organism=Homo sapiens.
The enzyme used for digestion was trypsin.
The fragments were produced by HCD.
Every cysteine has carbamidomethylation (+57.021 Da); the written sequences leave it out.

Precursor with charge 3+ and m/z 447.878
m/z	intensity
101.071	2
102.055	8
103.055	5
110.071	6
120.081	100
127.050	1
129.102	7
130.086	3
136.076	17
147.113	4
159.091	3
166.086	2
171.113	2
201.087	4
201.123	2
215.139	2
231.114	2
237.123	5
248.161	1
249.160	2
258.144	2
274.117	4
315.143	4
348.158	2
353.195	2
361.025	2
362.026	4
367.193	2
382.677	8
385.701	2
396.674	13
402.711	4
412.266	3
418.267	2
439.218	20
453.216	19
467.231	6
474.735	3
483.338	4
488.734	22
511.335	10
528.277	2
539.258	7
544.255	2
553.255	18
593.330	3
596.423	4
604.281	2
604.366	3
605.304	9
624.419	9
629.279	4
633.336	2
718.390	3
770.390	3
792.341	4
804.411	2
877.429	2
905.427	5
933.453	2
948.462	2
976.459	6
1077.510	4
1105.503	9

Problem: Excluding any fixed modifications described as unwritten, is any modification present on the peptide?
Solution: No reportable modification.

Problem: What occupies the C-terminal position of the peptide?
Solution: Alanine, A.

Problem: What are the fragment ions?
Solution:
237.123	y2 +FA
629.279	b5
315.143	b5 2+
792.341	b6 +Y
396.674	b6 2+
905.427	b7 +L
453.216	b7 2+
976.459	b8 +A
488.734	b8 2+
1105.503	b9 +E
553.255	b9 2+
348.158	y3-H2O
544.255	b9-H2O 2+
877.429	a7
948.462	a8
1077.510	a9
201.087	internal-AE
102.055	immonium E
110.071	immonium H
120.081	immonium F
136.076	immonium Y

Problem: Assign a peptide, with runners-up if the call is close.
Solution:
  GDYHRYLAEFA, very strong